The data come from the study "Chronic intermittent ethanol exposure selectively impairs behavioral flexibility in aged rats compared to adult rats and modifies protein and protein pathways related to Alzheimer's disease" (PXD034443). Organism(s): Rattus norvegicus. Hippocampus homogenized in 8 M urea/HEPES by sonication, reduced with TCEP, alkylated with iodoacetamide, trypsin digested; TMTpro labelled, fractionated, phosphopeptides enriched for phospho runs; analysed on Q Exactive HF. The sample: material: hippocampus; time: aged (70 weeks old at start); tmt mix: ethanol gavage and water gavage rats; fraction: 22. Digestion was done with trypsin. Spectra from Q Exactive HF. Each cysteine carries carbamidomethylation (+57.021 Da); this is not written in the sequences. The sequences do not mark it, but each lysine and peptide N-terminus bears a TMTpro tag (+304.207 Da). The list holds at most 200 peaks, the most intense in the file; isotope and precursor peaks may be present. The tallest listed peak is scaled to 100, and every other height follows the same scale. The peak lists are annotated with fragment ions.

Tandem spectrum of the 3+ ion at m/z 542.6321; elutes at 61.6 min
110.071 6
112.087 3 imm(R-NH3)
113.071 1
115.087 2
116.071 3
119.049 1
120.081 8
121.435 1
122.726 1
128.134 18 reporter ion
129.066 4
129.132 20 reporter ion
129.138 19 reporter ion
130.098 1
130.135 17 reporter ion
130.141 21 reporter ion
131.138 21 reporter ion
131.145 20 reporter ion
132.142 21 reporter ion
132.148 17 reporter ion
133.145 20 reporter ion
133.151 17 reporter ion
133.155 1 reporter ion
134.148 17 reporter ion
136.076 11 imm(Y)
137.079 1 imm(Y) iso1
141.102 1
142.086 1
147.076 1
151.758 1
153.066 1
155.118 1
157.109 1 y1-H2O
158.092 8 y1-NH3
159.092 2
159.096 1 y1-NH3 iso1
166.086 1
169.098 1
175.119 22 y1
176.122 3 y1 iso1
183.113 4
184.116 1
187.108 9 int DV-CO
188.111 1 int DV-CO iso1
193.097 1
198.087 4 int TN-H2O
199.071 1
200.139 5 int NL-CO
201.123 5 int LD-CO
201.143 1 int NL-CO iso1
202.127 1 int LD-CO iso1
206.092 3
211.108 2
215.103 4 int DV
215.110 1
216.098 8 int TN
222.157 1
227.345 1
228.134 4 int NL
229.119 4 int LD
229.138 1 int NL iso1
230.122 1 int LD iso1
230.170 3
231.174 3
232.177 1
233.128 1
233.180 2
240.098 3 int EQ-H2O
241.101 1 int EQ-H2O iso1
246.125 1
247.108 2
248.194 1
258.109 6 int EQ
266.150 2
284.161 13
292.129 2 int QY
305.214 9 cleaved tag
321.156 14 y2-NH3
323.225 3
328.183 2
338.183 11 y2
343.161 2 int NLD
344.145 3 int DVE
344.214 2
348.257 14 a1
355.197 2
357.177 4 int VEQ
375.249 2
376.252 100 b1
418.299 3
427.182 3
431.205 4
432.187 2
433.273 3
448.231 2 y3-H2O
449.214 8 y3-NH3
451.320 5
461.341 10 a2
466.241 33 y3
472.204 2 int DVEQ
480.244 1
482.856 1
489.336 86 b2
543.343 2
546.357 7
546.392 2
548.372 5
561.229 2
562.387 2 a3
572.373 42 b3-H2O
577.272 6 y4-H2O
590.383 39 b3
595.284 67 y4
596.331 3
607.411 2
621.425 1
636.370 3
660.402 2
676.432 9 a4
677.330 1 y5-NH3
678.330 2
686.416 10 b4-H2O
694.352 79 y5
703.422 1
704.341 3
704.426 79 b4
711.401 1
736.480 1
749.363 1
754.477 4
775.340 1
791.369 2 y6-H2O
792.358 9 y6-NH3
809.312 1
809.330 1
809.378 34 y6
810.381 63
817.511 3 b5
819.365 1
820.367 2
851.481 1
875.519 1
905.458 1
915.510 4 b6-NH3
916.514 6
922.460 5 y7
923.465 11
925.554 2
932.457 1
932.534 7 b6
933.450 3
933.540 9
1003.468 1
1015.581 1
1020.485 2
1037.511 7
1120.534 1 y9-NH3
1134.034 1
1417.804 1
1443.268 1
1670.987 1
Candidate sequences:
- AITNLDVEQYR | 99%
Molecular formula: C65[13C]7H117N17[15N]2O23
Monoisotopic mass: 1624.8745 Da
Explained intensity: 79%
Bonds covered: 10 of 10
Precursor neutral mass: 1624.874 Da
Order not shown by the fragments: none